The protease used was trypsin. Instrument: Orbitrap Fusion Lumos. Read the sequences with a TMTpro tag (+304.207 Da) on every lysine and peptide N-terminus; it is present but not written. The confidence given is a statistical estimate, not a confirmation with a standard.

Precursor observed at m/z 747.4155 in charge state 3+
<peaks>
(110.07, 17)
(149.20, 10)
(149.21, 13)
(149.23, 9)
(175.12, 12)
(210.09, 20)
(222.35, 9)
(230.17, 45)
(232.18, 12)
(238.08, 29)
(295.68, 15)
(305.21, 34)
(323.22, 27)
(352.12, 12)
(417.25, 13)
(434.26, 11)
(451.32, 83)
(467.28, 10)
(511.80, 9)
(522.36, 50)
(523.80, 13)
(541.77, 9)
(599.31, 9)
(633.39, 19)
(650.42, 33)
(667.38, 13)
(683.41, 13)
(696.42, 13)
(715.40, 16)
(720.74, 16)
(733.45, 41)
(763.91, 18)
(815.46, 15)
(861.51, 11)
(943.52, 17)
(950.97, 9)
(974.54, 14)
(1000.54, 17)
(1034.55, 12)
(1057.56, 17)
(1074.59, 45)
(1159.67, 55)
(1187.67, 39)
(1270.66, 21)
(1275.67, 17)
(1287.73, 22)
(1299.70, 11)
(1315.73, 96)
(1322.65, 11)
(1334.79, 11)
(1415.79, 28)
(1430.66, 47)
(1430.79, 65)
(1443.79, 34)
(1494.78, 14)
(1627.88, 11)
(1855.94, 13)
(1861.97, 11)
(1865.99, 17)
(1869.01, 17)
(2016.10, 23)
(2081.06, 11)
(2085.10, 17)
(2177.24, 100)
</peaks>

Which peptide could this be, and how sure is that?
ERLEQNLQQM(ox)QAK - 0.99

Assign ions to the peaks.
295.68 [b2^2]; 305.21 [intact tag]; 434.26 [b1]; 451.32 [y1]; 522.36 [y2]; 633.39 [y3-NH3]; 650.42 [y3]; 733.45 [y4-CH4SO]; 815.46 [b4-NH3]; 861.51 [y5-CH4SO]; 943.52 [b5-NH3]; 1057.56 [b6-NH3]; 1074.59 [b6]; 1159.67 [a7]; 1187.67 [b7]; 1287.73 [a8]; 1315.73 [b8]; 1415.79 [a9]; 1443.79 [b9]

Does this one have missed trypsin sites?
Yes: after R2 (1 in all).